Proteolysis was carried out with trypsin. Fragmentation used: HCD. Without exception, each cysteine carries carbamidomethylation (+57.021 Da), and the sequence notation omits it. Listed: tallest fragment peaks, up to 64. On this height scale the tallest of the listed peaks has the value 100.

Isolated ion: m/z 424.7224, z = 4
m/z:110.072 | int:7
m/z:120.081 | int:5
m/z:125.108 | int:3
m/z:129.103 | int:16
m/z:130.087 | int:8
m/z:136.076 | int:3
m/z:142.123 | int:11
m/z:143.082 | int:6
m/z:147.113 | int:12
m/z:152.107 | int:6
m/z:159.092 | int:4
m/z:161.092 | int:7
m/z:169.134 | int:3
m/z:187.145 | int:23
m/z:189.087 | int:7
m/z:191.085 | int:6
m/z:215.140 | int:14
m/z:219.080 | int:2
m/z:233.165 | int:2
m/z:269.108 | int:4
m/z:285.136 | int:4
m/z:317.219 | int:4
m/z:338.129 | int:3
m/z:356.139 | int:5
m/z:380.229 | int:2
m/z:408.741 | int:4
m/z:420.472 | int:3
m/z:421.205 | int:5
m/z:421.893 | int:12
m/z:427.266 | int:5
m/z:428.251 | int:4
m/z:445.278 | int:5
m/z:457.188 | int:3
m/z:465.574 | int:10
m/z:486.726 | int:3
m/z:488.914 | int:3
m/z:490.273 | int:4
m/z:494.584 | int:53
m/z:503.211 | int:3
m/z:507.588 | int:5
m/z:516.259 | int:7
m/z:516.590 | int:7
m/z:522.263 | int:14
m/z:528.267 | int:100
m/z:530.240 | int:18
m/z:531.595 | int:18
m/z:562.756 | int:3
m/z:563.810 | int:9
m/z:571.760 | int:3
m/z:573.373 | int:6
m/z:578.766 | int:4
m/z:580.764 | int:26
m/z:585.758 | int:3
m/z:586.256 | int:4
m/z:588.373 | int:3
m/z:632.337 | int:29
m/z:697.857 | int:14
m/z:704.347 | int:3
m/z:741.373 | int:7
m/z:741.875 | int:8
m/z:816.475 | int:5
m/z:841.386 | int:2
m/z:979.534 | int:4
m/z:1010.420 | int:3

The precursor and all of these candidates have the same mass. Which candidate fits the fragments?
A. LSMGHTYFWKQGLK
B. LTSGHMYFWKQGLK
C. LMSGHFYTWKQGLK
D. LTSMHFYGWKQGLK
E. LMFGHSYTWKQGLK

The answer is D. b and y ions matched in the spectrum: 6 for A, 11 for B, 6 for C, 18 for D and 6 for E.

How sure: 99%
Peak identities:
mz,ion
528.267,y13^3+
494.584,y12^3+
632.337,y10^2+
187.145,a2
129.103,y1-H2O
215.140,b2
697.857,y11^2+
421.893,y10^3+
147.113,y1
465.574,y11^3+
563.810,y9^2+
130.087,y1-NH3
741.875,y12^2+ isotope
110.072,immonium H
161.092,internal-TS-CO
741.373,y12^2+
189.087,internal-TS
191.085,internal-SM-CO
573.373,y5
445.278,y4
816.475,y7
427.266,y4-H2O
356.139,internal-SMH
120.081,immonium F
269.108,internal-MH
490.273,y8^2+
317.219,y3
408.741,y7^2+
428.251,y4-NH3
979.534,y8
285.136,internal-HF
159.092,immonium W
457.188,internal-TSMH
136.076,immonium Y
503.211,internal-SMHF
338.129,internal-SMH-H2O
219.080,internal-SM
380.229,y6^2+